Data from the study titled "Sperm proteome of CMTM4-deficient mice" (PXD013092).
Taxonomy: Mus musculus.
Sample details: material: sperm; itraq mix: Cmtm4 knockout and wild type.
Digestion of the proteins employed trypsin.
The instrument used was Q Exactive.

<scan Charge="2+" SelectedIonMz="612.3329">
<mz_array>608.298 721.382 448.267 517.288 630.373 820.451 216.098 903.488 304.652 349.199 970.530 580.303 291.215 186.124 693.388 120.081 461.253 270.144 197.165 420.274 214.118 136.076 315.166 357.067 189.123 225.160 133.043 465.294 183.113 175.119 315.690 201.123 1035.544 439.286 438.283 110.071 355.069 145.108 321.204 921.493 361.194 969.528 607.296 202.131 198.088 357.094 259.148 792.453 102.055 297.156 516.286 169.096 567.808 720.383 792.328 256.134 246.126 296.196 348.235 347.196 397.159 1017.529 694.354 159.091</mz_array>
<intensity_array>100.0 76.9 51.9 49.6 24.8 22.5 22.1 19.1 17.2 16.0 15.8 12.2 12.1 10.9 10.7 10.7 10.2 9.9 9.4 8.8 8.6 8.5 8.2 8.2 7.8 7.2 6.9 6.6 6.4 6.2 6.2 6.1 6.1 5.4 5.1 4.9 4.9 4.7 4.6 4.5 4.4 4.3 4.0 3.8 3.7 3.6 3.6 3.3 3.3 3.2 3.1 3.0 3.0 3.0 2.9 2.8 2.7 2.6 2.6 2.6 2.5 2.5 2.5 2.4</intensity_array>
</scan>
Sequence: (itraq4)-GFVC(cam)IVTNVA
Match probability: 0.99
Also possible: -
Error: +0.9 ppm | Backbone bonds with an ion: 8 of 9 | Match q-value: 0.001 | Protein's organism: Mus musculus | Observed mass: 1222.651 Da | Residues whose order the peaks leave open: V9-A10
Assignments:
  120.081 immonium F
  133.043 immonium C(cam)
  145.108 cleaved tag
  183.113 int. VT-H2O
  186.124 int. NV-CO
  189.123 y2+
  198.088 int. TN-H2O
  201.123 int. VT
  202.131 b1+
  214.118 int. NV
  216.098 int. TN
  297.156 int. VTN-H2O
  315.166 int. VTN
  321.204 a2+
  349.199 b2+
  420.274 a3+
  448.267 b3+
  580.303 a4+
  608.298 b4+
  693.388 a5+
  721.382 b5+
  792.453 a6+
  820.451 b6+
  903.488 b7-H2O+
  921.493 b7+
  1017.529 b8-H2O+
  1035.544 b8+